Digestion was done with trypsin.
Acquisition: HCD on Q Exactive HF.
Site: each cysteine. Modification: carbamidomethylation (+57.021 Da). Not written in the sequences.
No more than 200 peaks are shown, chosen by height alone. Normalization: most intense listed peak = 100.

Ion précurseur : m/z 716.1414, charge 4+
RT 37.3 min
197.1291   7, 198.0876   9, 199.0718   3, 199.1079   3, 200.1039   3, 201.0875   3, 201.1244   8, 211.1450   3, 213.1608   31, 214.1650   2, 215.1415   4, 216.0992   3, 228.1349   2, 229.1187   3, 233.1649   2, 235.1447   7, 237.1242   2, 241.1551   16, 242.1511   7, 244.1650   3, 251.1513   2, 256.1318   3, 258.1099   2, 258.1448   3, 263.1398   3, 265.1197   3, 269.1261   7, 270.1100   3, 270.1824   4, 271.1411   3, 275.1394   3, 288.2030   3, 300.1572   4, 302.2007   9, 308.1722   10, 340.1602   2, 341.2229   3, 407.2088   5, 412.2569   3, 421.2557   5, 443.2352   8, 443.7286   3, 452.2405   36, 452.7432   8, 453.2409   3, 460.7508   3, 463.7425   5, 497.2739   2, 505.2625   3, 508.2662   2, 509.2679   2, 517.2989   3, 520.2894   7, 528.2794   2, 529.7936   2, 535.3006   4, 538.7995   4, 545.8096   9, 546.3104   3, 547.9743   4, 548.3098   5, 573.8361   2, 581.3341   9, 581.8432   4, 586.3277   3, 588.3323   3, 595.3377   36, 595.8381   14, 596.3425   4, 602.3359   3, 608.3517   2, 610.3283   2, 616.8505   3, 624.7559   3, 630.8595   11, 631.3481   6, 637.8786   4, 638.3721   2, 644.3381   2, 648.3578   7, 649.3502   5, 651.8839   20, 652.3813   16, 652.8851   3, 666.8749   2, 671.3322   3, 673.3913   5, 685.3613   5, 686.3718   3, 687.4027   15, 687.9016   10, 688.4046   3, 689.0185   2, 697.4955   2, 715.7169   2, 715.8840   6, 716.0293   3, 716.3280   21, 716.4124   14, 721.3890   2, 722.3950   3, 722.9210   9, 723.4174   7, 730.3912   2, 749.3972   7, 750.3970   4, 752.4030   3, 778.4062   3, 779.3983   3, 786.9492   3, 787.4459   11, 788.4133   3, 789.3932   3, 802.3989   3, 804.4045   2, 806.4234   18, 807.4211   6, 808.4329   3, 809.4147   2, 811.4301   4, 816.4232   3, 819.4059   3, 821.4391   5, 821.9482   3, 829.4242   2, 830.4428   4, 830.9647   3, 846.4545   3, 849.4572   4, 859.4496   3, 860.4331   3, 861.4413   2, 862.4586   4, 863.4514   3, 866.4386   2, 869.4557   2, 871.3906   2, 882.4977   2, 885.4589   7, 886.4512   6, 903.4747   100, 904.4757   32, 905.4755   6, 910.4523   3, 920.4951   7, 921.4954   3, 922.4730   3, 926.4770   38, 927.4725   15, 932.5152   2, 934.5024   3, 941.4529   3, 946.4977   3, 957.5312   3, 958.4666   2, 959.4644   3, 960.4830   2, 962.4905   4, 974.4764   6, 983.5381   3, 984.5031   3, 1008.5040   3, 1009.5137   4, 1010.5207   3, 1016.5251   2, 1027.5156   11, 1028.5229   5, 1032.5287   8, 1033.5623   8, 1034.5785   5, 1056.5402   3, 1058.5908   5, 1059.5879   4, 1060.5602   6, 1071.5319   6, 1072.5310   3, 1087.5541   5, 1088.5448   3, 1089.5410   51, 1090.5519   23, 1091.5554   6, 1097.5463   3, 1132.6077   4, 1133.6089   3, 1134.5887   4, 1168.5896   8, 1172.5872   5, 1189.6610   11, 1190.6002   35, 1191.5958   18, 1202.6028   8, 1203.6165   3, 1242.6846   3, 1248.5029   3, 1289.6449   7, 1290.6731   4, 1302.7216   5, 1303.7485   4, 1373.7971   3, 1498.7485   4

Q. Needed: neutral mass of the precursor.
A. 2860.536 Da; that is (m/z − 1.00728) times 4.

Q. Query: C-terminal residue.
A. Arginine, written R.

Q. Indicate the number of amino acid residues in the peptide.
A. Number of residues: 28.

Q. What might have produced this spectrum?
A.
- GHIINKGEAIGVIAAQSIGEPGTQLTMR (confidence 0.99)

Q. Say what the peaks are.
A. 407.21 y3 | 520.29 y4 | 648.36 y5 | 749.40 y6 | 806.42 y7 | 903.47 y8 | 452.24 y8^2 | 1032.53 y9 | 1089.54 y10 | 1202.60 y11 | 1289.64 y12 | 308.17 b3 | 421.26 b4 | 535.30 b5 | 849.46 b8 | 920.50 b9 | 460.75 b9^2 | 1033.56 b10 | 517.30 b10^2 | 545.81 b11^2 | 1189.66 b12 | 595.34 b12^2 | 651.88 b13^2 | 1373.80 b14 | 687.40 b14^2 | 722.92 b15^2 | 786.95 b16^2 | 788.41 y7-H2O | 789.39 y7-NH3 | 885.46 y8-H2O | 886.45 y8-NH3 | 443.24 y8-H2O^2 | 443.73 y8-NH3^2 | 1071.53 y10-H2O | 586.33 b12-H2O^2 | 197.13 internal LT-H2O | 198.09 internal QS-H2O | 200.10 internal AQ | 201.09 internal EA | 201.12 internal SI | 213.16 internal VI | 215.14 internal LT | 216.10 internal QS | 228.13 internal IN | 242.15 internal QL | 251.15 internal HI | 256.13 internal PGT | 258.11 internal GEA | 258.14 internal SIG | 270.18 internal IGV | 271.14 internal AAQ | 300.16 internal IGE | 497.27 internal PGTQL | 214.17 internal VI 13C | 452.74 y8^2 13C | 453.24 y8^2 13C2 | 546.31 b11^2 13C | 595.84 b12^2 13C | 596.34 b12^2 13C2 | 652.38 b13^2 13C | 652.89 b13^2 13C2 | 687.90 b14^2 13C | 688.40 b14^2 13C2 | 723.42 b15^2 13C | 750.40 y6 13C | 807.42 y7 13C | 904.48 y8 13C | 905.48 y8 13C2 | 921.50 b9 13C | 1072.53 y10-H2O 13C | 1090.55 y10 13C | 1091.56 y10 13C2 | 1203.62 y11 13C

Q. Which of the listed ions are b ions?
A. b3, b4, b5, b8, b9, b10, b11, b12, b13, b14, b15 and b16.

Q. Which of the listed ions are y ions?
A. y3, y4, y5, y6, y7, y8, y9, y10, y11 and y12.